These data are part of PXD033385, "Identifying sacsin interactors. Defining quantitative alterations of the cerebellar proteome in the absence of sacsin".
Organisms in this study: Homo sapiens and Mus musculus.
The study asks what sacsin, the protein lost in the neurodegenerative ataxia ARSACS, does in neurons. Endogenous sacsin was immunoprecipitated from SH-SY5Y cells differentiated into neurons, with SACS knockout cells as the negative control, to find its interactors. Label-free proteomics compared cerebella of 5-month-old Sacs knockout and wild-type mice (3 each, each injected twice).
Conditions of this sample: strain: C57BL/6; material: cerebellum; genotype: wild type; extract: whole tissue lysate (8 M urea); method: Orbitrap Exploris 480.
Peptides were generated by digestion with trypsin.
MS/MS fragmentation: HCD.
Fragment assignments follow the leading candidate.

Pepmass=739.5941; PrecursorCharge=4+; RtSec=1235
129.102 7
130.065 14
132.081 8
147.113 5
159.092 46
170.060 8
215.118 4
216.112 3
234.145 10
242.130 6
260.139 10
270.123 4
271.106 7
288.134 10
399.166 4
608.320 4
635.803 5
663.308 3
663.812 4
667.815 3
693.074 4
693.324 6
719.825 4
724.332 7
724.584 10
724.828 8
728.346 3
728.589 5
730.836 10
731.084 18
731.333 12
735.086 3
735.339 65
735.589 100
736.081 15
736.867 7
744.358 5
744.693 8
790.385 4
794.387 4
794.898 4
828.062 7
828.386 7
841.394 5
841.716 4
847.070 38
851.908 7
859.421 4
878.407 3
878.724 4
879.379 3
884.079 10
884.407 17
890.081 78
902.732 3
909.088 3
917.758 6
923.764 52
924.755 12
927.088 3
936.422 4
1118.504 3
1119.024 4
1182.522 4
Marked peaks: y1-18 (129.102) | y1 (147.113) | imm(W) (159.092) | y2 (234.145) | a2 (260.139) | b2-18 (270.123) | b2 (288.134) | b3-18 (399.166) | y11(2+) (608.320) | y18(3+) (663.308) | y25(4+) (667.815) | y26(4+) (693.074) | y26(4+) 13C (693.324) | precursor-18(4+) (735.086) | precursor-17(4+) (735.339) | precursor-17(4+) 13C (735.589) | y13(2+) (736.867) | y20(3+) (744.358) | y20(3+) 13C (744.693) | y14(2+) (794.387) | y23(3+) (828.062) | b23(3+) (841.716) | y24(3+) (847.070) | y15(2+) (851.908) | y8 (859.421) | b24(3+) (884.407) | y25(3+) (890.081) | y26(3+) (923.764)
Suggested sequence: WTEGGGHSREGVDDQESLRPSNQQASK (confidence 99%)
Molecular formula: C120H187N41O47
Calculated monoisotopic mass: 2954.3503 Da
Explained intensity: 69%
Cleavages seen: 15 of 26
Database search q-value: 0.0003
From protein: Secretogranin-1 (Chgb, P16014)
Residues the ladder does not order: G5-H7, S8-R9, E10-V12, Q15-E16, S17-R19, P20-Q23